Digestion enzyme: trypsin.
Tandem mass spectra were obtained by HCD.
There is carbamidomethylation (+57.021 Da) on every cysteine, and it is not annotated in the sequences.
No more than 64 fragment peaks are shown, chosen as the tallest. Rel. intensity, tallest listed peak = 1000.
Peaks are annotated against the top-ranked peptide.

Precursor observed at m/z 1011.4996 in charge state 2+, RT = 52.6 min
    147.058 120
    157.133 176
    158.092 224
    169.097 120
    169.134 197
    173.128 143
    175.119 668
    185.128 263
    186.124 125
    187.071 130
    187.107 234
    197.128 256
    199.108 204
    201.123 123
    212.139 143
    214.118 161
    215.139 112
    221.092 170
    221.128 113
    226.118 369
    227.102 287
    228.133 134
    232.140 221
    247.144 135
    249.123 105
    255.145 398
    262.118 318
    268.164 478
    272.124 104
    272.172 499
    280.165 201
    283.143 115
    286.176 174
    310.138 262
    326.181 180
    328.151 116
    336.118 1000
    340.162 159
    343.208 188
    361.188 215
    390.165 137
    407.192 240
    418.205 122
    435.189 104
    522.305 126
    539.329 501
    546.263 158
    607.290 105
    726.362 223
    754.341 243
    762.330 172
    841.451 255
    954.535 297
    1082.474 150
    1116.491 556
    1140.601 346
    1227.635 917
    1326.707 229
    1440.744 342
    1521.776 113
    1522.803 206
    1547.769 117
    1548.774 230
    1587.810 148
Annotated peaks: 158.092 [y1-NH3]; 169.097 [internal-AP]; 169.134 [internal-PV-CO]; 173.128 [internal-LS-CO]; 175.119 [y1]; 186.124 [internal-NV-CO]; 187.071 [internal-GE]; 187.107 [internal-VS]; 197.128 [internal-PV]; 201.123 [internal-LS]; 214.118 [internal-NV]; 221.092 [b2]; 226.118 [internal-QP]; 247.144 [internal-VF]; 255.145 [y2-NH3]; 262.118 [internal-FN]; 268.164 [internal-PVA]; 272.124 [internal-GDV]; 272.172 [y2]; 326.181 [y3-NH3]; 336.118 [b3]; 343.208 [y3]; 361.188 [internal-VFN]; 407.192 [a4]; 435.189 [b4]; 522.305 [y5-NH3]; 539.329 [y5]; 841.451 [y8]; 954.535 [y9]; 1140.601 [y11]; 1227.635 [y12]; 1326.707 [y13]; 1440.744 [y14]; 1587.810 [y15]
Proposed peptide: YGDVFNVSGELSSQPVAPR (confidence 0.99)
Modified residues: none
Precursor mass error: -0.4 ppm
Explained intensity: 65%
Bond coverage: 13 of 18
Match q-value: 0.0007
Order not fixed by the main ion series: Y1-G2, G9-E10, S12-Q14, P15-V16